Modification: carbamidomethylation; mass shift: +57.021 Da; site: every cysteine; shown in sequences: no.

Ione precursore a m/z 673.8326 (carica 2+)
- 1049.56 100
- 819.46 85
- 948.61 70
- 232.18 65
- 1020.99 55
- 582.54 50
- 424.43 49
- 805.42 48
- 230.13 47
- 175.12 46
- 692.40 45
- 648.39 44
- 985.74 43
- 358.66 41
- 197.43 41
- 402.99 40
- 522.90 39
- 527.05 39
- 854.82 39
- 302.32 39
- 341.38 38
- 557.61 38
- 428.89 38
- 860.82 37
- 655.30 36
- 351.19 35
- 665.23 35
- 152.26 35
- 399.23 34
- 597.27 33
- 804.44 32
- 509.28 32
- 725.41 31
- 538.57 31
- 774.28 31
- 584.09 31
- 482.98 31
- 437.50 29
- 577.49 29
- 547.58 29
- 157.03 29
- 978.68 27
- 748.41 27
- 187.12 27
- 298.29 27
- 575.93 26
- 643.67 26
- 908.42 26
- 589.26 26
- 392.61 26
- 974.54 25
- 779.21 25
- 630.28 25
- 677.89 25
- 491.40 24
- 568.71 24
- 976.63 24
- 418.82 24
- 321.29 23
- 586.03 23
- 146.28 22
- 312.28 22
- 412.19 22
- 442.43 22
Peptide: TPVTEAVTNSDGR, 0.98
Modifications: none; Molecular formula: C54H91N17O23; Theoretical neutral mass: 1345.6474 Da; Source protein: 5-hydroxyisourate hydrolase (DR_1161, Q9RV69); Position in protein: 36-48; Taxon: Deinococcus radiodurans; Observed mass: 1345.651 Da
Fragment annotation:
y1	175.12
y2	232.18
y7	748.41
y8	819.46
y9	948.61
y10	1049.56
b3	298.29
b4	399.23
precursor-H2O^2+	665.23

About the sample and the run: Proteins were proteolysed with trypsin. Ions fragmented via HCD. Fragments were measured at unit resolution, so match them within 0.5 m/z.